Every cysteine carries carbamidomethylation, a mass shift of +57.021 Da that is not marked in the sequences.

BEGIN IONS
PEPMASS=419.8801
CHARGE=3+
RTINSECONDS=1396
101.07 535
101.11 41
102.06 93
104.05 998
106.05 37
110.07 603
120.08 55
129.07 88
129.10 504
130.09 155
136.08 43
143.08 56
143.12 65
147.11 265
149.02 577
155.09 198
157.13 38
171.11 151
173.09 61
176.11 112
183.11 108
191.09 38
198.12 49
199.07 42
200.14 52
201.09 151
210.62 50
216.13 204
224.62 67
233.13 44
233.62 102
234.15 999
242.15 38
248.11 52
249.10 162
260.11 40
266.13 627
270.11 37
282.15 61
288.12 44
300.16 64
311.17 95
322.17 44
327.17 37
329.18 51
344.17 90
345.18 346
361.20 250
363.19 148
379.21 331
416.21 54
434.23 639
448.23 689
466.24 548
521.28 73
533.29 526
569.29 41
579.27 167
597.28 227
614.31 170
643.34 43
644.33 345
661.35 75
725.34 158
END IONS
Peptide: HQISMQVAESK [almost certain, 99%]
Modifications: none; Molecular formula: C52H88N16O18S; Calculated monoisotopic mass: 1256.6183 Da; Intensity explained: 85%; Observed mass: 1256.618 Da; Order not shown by the fragments: H1-Q2
Ion assignments: Q immonium = 101.07, K immonium = 101.11, E immonium = 102.06, M immonium = 104.05, H immonium = 110.07, y(1)-H2O = 129.10, y(1)-NH3 = 130.09, int VA-CO = 143.12, y(1) = 147.11, int VA = 171.11, y(3)-H2O²⁺ = 173.09, int AE = 201.09, y(2)-H2O = 216.13, b(4)-H2O²⁺ = 224.62, b(4)²⁺ = 233.62, y(2) = 234.15, int QI = 242.15, b(2)-H2O = 248.11, b(2)-NH3 = 249.10, int MQ = 260.11, b(2) = 266.13, int AES-H2O = 270.11, int VAE-H2O = 282.15, int AES = 288.12, int VAE = 300.16, int QIS-H2O = 311.17, y(6)-H2O²⁺ = 322.17, int QIS = 329.18, y(3)-H2O = 345.18, b(3)-H2O = 361.20, y(3) = 363.19, b(3) = 379.21, y(4)-H2O = 416.21, y(4) = 434.23, b(8)²⁺ = 448.23, b(4) = 466.24, y(5) = 533.29, a(5) = 569.29, b(5)-H2O = 579.27, b(5) = 597.28, y(6)-H2O = 643.34, y(6)-NH3 = 644.33, y(6) = 661.35, b(6) = 725.34

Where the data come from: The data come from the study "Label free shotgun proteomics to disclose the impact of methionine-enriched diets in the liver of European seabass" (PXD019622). Organism(s): Dicentrarchus labrax. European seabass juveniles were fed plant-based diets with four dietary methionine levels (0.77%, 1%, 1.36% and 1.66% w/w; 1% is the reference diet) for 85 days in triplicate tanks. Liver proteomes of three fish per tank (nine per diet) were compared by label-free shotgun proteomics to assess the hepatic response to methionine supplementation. Sample conditions: material: liver; time: 85 days of feeding. Protease: trypsin. Spectra from Q Exactive.